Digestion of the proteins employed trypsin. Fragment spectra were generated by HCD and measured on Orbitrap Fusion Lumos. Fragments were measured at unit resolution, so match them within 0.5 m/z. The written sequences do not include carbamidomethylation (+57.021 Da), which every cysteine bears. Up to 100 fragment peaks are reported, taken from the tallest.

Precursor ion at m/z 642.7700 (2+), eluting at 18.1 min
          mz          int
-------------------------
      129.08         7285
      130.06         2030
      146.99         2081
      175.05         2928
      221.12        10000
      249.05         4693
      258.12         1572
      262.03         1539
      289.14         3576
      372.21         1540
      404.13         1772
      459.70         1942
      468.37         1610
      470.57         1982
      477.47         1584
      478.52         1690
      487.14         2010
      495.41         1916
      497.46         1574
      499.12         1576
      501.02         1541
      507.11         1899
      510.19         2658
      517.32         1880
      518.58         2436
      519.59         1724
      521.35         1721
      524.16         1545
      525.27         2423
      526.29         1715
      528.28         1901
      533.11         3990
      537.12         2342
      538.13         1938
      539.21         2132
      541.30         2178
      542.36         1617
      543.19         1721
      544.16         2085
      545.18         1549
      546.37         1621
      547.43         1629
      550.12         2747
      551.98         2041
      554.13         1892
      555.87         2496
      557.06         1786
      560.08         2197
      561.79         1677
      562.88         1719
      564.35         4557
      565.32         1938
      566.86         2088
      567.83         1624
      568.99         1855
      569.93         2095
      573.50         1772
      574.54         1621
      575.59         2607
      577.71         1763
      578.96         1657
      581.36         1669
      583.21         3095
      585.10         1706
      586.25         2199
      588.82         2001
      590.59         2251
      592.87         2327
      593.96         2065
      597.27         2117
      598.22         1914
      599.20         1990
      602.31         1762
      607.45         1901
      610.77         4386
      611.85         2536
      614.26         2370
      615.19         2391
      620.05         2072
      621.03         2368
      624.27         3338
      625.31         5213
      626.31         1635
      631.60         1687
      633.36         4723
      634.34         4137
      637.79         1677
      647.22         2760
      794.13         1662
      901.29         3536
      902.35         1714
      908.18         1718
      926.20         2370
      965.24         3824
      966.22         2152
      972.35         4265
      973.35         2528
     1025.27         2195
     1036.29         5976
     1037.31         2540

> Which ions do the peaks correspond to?
175.05 → y1
289.14 → y2
404.13 → y3
533.11 → y4
647.22 → y5
965.24 → y8
1036.29 → y9
249.05 → b2
221.12 → a2
633.36 → p-H2O++
966.22 → y8 isotope
1037.31 → y9 isotope

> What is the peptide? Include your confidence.
TFAGNM[Oxidation]NEDNR [very high, 99%]

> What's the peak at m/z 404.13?
It is y3 at m/z 404.13: the last 3 residues (DNR), charge 1+.

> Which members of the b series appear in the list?
b2.

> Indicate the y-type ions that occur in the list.
y1, y2, y3, y4, y5, y8 and y9.